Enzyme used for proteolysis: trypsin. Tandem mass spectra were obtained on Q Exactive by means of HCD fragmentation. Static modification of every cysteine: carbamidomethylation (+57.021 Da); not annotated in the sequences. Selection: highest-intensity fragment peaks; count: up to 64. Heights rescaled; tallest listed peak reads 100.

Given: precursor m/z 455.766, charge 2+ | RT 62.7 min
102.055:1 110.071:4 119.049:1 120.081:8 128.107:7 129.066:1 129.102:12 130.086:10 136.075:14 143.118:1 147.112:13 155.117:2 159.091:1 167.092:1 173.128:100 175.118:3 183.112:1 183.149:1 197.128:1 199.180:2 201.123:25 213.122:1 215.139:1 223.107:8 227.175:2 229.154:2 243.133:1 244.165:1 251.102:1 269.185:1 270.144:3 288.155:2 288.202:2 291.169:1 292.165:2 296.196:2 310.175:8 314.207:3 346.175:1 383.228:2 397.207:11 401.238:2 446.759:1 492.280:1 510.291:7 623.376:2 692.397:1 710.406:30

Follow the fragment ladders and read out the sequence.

The precursor is at m/z 455.766, its charge is 2+, and its neutral mass is 909.517 Da.

Here is the y series, read from the C-terminus and starting from water plus a proton (19.018):
y1 147.112: +128.094 = K
y2 310.175: +163.063 = Y
y3 397.207: +87.032 = S
y4 510.291: +113.084 = L/I
y5 623.376: +113.085 = L/I
y6 710.406: +87.030 = S
From the last y ion up to MH+: 200.12 = possibly L/I + S, or T + V

We read the b series from the N-terminus, starting from a proton (1.007):
b2 201.123: +200.116 = possibly L/I + S, or T + V
b3 288.155: +87.032 = S
b4 401.238: +113.083 = L/I

Partial sequence: (200.116 Da)SLLSYK. Read L as L or I.

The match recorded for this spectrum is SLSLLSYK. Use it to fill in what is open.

Gap 200.116 -> SL (200.116)
Its calculated mass is 909.517 Da, and the precursor gives 909.517.

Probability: 99%
Assignments: {"y1": 147.112, "y2": 310.175, "y3": 397.207, "y4": 510.291, "y5": 623.376, "y6": 710.406, "b2": 201.123, "b3": 288.155, "b4": 401.238, "y1-H2O": 129.102, "y1-NH3": 130.086, "y2-H2O": 292.165, "y4-H2O": 492.280, "y6-H2O": 692.397, "b2-H2O": 183.112, "b3-H2O": 270.144, "b4-H2O": 383.228, "a2": 173.128, "precursor-H2O++": 446.759, "LL-CO internal": 199.180, "SY-CO internal": 223.107, "LL internal": 227.175, "SY internal": 251.102, "LSL-H2O internal": 296.196, "LSL internal": 314.207, "Y immonium": 136.075}